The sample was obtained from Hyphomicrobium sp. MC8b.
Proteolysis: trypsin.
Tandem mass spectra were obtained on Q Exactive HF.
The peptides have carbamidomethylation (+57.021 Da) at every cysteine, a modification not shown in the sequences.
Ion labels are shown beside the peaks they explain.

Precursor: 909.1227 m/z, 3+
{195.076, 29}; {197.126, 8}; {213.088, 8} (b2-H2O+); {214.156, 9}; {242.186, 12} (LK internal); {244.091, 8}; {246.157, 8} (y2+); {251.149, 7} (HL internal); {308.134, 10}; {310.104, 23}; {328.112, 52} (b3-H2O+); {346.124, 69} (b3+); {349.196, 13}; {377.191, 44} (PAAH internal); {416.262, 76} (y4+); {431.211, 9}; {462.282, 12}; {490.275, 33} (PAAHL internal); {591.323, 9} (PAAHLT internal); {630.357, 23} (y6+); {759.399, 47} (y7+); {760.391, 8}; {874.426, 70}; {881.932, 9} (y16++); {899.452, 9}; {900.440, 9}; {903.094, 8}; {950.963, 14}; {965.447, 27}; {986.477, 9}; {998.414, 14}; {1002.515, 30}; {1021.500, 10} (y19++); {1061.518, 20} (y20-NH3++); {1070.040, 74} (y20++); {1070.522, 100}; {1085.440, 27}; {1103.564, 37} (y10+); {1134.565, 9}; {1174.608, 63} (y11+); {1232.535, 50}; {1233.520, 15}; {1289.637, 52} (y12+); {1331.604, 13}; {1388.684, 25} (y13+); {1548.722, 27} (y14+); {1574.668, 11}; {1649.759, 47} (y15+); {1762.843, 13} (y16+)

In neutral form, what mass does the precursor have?
By the relation M = (m/z − 1.00728) × 3, M is 2724.346 Da.

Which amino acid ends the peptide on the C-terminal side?
That is arginine (R).

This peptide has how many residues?
25 residues in total.

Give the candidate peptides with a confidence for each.
  ETDLKPAAHLTCVDASKEEVDAVAR 99%

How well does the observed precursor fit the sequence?
By calculation the m/z is 909.1202, which means an error of +2.7 ppm.

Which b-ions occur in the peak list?
b3.

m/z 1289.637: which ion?
The annotation at m/z 1289.637 is y12+, which stands for the last 12 residues (DASKEEVDAVAR), charge 1+.

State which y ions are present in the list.
y2, y4, y6, y7, y10, y11, y12, y13, y14, y15, y16, y19 and y20.